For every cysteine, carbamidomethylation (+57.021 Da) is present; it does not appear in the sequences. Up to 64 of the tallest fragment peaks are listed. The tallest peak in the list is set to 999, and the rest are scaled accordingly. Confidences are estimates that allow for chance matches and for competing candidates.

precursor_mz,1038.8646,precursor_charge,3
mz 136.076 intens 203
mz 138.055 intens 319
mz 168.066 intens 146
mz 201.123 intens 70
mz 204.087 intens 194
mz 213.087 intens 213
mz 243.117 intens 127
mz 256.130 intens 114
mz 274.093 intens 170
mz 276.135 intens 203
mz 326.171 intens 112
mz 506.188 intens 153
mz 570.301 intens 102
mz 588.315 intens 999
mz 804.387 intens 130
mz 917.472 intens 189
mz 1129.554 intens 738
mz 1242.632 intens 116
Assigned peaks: 588.315 y5; 804.387 y7; 917.472 y8; 1129.554 y10; 1242.632 y11; 570.301 y5-H2O; 201.123 int. SI; 213.087 int. PD; 256.130 int. PGT; 276.135 int. FQ; 326.171 int. IPD; 506.188 int. FQDD; 136.076 immonium Y
Peptide candidates:
  KKEVYTATSIFQDDFVIPDISEPGTWK (prob. 0.60)
Measured neutral mass: 3113.572 Da

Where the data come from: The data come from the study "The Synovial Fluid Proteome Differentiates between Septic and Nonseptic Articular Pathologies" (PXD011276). Species sampled: Equus caballus. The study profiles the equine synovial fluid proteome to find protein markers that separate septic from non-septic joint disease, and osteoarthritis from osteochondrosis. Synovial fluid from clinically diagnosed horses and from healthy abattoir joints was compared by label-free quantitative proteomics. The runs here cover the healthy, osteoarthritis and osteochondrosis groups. The sample: material: synovial fluid; health: healthy; collection: post mortem, abattoir; extract: ProteoMiner low-abundance protein enrichment, on-bead tryptic digest. Digestion enzyme: trypsin. The mass spectrometer was Q Exactive.